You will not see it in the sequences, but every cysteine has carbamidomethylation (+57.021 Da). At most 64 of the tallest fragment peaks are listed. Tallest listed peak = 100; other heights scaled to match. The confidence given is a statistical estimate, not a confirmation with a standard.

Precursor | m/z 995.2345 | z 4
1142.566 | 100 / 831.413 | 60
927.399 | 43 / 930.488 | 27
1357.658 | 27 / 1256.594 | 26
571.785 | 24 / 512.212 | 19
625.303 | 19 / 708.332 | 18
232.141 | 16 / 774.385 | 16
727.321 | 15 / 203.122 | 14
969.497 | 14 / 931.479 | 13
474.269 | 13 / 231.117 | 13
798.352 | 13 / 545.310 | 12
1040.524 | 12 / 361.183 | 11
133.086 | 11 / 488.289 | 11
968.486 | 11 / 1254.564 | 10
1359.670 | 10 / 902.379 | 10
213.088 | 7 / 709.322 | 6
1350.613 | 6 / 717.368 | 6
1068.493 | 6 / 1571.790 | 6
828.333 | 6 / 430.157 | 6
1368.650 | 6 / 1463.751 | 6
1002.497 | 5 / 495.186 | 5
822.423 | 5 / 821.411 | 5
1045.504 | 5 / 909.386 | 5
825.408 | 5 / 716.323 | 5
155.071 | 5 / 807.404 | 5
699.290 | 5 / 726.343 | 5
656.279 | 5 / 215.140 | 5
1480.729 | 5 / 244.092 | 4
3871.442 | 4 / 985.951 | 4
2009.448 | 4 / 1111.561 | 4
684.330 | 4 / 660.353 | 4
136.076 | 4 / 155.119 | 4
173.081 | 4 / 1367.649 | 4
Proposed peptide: VMYDFAAEPGNNELTVNEGEIITITNPDVGGGWLEGR (very high)
Modified residues: none
Formula: C174H265N45O60S
Monoisotopic mass: 3976.8789 Da
Error: +7.5 ppm
Intensity explained: 64%
Bonds covered: 18 of 36
Protein match: Sorting nexin-9 (SNX9, Q9Y5X1)
Protein positions: 7-43
Observed mass: 3976.909 Da
Peaks accounted for:
* 136.076 = imm. Y
* 203.122 = a2
* 213.088 = internal-PD
* 215.140 = internal-LT
* 231.117 = b2
* 232.141 = y2
* 244.092 = internal-NE
* 361.183 = y3
* 430.157 = internal-NEGE
* 474.269 = y4
* 512.212 = internal-PGNNE
* 571.785 = y11^2
* 656.279 = b5
* 660.353 = y5
* 717.368 = y6
* 727.321 = b6
* 774.385 = y7
* 798.352 = b7
* 831.413 = y8
* 909.386 = b8-H2O
* 927.399 = b8
* 930.488 = y9
* 1045.504 = y10
* 1142.566 = y11
* 1256.594 = y12
* 1357.658 = y13
* 1571.790 = y15

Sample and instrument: Material from Homo sapiens was analysed. Peptides were generated by digestion with trypsin. The fragments were produced by HCD.